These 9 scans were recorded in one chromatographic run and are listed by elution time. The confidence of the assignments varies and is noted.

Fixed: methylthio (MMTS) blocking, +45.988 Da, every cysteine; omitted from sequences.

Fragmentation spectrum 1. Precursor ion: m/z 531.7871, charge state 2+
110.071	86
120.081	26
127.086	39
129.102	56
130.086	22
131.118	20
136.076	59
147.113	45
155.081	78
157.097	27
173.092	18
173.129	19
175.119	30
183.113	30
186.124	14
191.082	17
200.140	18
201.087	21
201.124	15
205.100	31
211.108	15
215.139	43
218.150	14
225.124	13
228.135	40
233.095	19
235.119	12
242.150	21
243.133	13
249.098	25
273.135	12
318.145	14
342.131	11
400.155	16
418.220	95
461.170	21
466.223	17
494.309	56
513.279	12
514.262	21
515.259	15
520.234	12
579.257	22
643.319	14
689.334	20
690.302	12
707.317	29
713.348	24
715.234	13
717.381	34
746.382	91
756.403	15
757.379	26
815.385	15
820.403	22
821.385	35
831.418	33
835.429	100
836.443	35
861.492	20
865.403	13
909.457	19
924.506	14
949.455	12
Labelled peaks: {"110.07": "immonium H", "129.10": "y1-18", "130.09": "y1-17", "147.11": "y1", "200.14": "a2", "211.11": "b2-17", "228.14": "b2", "342.13": "int(PED)", "418.22": "y7^2", "494.31": "y4", "835.43": "y7"}
Sequence: LNPEDPHLK
Probability: 85%
Could also be: anything else, 15%

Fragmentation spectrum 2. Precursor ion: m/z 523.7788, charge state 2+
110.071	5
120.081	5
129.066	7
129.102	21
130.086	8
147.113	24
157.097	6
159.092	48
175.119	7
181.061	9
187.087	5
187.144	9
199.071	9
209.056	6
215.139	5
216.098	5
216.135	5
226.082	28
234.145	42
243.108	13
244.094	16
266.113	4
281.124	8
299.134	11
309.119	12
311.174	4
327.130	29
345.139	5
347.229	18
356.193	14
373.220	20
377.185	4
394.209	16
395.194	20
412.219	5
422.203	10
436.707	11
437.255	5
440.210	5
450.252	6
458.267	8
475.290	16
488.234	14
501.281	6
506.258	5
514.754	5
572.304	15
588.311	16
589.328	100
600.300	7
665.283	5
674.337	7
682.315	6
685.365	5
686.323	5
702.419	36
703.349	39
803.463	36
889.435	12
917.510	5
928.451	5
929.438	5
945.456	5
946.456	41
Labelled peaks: {"129.10": "y1-18", "130.09": "y1-17", "147.11": "y1", "187.14": "int(TL-28)", "215.14": "int(TL)", "216.10": "a2", "216.14": "y2-18", "226.08": "b2-18", "234.15": "y2", "243.11": "int(NQ)", "244.09": "b2", "327.13": "b3-18", "345.14": "b3", "347.23": "y3", "356.19": "int(LNQ)", "440.21": "b4-18", "450.25": "y8-18^2", "458.27": "y4-17", "475.29": "y4", "572.30": "y5-17", "589.33": "y5", "682.32": "b6-18", "702.42": "y6", "803.46": "y7", "917.51": "y8"}
Sequence: ENTLNQLSK
Probability: 99%
Could also be: none found

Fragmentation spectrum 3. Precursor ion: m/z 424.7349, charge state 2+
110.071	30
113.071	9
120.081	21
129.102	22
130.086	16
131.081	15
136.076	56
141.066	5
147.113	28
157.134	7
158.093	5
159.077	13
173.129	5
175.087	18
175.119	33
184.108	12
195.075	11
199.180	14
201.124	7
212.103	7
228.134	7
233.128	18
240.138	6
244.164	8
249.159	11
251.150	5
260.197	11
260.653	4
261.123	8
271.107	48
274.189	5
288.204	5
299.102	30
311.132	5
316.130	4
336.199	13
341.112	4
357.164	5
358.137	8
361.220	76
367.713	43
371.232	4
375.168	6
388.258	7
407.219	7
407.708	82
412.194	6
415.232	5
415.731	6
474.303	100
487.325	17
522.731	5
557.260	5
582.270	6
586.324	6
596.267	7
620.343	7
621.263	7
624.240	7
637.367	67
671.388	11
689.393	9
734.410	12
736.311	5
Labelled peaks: {"136.08": "immonium Y", "158.09": "y1-17", "173.13": "int(LS-28)", "175.12": "y1", "184.11": "a2", "195.08": "b2-17", "201.12": "int(LS)", "212.10": "b2", "233.13": "int(PY-28)", "261.12": "int(PY)", "274.19": "y2", "358.14": "b3-17", "361.22": "y3", "367.71": "y6^2", "375.17": "b3", "415.73": "precursor-18^2", "474.30": "y4", "620.34": "y5-17", "637.37": "y5"}
Sequence: NPYLSVR
Probability: 99%
Could also be: none found

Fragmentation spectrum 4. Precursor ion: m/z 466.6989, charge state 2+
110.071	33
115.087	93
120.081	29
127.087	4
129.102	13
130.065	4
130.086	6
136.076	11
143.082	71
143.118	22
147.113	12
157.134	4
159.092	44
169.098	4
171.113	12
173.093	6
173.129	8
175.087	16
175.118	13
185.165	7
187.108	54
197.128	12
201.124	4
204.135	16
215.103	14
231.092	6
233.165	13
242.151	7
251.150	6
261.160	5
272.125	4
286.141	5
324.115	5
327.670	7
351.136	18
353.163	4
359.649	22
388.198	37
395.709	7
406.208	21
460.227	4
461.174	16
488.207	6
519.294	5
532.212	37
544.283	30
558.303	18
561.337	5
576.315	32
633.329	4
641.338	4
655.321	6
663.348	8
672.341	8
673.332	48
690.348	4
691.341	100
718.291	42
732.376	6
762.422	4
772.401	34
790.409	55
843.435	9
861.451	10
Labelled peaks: {"110.07": "immonium H", "159.09": "immonium W", "175.12": "y1", "187.11": "a2", "215.10": "b2", "324.12": "y2", "351.14": "y5-17^2", "359.65": "y5^2", "461.17": "y3", "532.21": "y4", "718.29": "y5"}
Sequence: DVWAHCR
Probability: 99%
Could also be: none found

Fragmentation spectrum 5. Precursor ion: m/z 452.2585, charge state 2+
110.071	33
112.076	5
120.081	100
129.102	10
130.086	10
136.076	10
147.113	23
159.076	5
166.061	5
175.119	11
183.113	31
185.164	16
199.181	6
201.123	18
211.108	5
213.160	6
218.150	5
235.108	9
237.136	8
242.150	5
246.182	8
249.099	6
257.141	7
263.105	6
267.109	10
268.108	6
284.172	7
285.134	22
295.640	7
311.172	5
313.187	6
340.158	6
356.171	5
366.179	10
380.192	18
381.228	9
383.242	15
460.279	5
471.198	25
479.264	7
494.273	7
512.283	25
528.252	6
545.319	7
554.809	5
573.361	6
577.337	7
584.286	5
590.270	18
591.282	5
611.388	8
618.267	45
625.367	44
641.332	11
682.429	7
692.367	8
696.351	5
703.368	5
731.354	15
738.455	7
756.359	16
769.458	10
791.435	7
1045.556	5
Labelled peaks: {"159.08": "b2", "175.12": "y1", "545.32": "y4"}
Sequence: TGSLALWR
Probability: 60%
Could also be: QTTIELAK, 10%; anything else, 30%
Different peptides fit this precursor.
Another precursor seems to contribute: FHADFLLEHVK (3+), giving y1 147.11, y2 246.18, b2 285.13, b3 356.17, y3 383.24, b4 471.20, y4 512.28, b5 618.27, y5 625.37, b6 731.35, y6 738.46

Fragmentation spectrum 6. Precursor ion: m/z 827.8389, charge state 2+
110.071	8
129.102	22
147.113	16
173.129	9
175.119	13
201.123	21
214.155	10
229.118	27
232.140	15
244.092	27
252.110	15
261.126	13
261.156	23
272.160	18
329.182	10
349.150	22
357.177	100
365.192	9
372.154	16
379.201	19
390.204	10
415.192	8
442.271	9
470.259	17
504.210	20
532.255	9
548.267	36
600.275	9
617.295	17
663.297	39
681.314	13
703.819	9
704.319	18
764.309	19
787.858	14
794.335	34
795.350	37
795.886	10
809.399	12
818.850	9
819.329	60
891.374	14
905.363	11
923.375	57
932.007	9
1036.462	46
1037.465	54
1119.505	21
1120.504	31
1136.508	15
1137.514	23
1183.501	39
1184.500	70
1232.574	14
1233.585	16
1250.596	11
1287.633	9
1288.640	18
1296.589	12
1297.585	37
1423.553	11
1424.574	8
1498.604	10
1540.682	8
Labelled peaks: {"175.12": "y1", "232.14": "y2", "415.19": "b3", "764.31": "b6", "794.34": "y7", "818.85": "precursor-18^2", "819.33": "precursor-17^2", "891.37": "y8", "1423.55": "b12", "1498.60": "y13"}
Sequence: REECSIPVCGQEGR
Probability: 90%
Could also be: none found
Another precursor seems to contribute: IDQLM(ox)IEMDGTENK (2+), giving y1 147.11, b2 229.12, y2 261.16, b3 357.18, b4 470.26, y5 548.27, b5 617.30, y6 663.30, y8 923.38, y9 1036.46, y10 1183.50, y11 1296.59

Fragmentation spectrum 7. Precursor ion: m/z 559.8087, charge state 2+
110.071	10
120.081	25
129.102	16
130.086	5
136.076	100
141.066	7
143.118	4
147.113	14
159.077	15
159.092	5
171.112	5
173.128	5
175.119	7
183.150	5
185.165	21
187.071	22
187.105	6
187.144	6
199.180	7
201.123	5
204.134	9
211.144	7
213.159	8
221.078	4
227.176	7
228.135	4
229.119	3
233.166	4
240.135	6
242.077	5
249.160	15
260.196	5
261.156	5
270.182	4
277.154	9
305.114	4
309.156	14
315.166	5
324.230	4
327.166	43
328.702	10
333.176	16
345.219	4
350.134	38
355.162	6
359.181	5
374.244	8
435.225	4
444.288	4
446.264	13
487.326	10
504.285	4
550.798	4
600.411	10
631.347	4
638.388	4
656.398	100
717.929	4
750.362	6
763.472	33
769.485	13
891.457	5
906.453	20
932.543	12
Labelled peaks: {"129.10": "y1-18", "130.09": "y1-17", "147.11": "y1", "185.17": "a2", "213.16": "b2", "261.16": "y2", "270.18": "b3", "550.80": "precursor-18^2", "750.36": "y6", "906.45": "y8"}
Sequence: VIGVCQLVNK
Probability: 90%
Could also be: none found

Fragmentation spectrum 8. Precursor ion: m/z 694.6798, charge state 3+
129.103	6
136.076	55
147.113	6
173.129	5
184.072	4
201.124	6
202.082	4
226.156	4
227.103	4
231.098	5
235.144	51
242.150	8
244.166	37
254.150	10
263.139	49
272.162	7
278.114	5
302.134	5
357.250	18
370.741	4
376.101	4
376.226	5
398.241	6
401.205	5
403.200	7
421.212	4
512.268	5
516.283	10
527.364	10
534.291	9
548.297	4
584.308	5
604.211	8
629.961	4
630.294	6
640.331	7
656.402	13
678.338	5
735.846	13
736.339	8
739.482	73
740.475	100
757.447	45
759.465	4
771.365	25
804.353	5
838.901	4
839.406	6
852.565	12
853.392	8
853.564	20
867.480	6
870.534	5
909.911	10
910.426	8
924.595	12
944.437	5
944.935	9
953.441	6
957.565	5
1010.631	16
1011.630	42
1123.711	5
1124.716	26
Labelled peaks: {"129.10": "y1-18", "147.11": "y1", "226.16": "y2-18", "244.17": "y2", "398.24": "y4", "512.27": "b11^2", "584.31": "y6", "804.35": "y8"}
Sequence: SHGNTLLSAAAAALCAGEPGPK
Probability: 70%
Could also be: anything else, 30%
Another precursor seems to contribute: YVISAIPPILTAK (2+), giving b2 263.14, b3 376.23, b5 534.29, y8 852.57, y10 1010.63, y11 1123.71

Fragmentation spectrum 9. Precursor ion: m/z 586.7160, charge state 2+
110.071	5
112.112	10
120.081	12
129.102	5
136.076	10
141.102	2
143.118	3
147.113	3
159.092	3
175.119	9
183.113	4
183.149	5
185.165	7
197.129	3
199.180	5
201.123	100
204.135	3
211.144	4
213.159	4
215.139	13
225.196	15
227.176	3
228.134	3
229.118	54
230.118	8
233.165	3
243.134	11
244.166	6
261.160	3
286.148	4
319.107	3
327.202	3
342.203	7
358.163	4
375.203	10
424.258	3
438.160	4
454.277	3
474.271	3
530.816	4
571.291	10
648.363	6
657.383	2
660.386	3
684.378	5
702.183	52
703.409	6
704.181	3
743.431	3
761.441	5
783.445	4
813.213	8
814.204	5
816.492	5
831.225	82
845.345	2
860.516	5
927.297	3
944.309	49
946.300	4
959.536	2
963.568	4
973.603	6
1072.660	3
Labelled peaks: {"175.12": "y1", "199.18": "int(LL-28)", "201.12": "a2", "215.14": "int(LE-28)", "227.18": "int(LL)", "229.12": "b2", "243.13": "int(LE)", "342.20": "b3", "358.16": "int(LED)", "438.16": "y3", "702.18": "y5", "813.21": "y6-18", "814.20": "y6-17", "831.23": "y6", "944.31": "y7"}
Sequence: DLLEDCCNR
Probability: 99%
Could also be: none found

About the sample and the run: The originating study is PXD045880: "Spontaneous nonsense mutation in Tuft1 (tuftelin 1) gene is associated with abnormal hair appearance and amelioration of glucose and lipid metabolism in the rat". organism=Rattus norvegicus. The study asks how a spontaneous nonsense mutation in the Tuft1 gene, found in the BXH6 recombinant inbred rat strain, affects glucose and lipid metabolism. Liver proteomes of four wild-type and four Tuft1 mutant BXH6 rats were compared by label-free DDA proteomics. Recorded for this sample: strain: BXH6 recombinant inbred; material: liver; genotype: Tuft1 nonsense mutant. The digest was prepared with trypsin. Instrument: Orbitrap Exploris 480, HCD.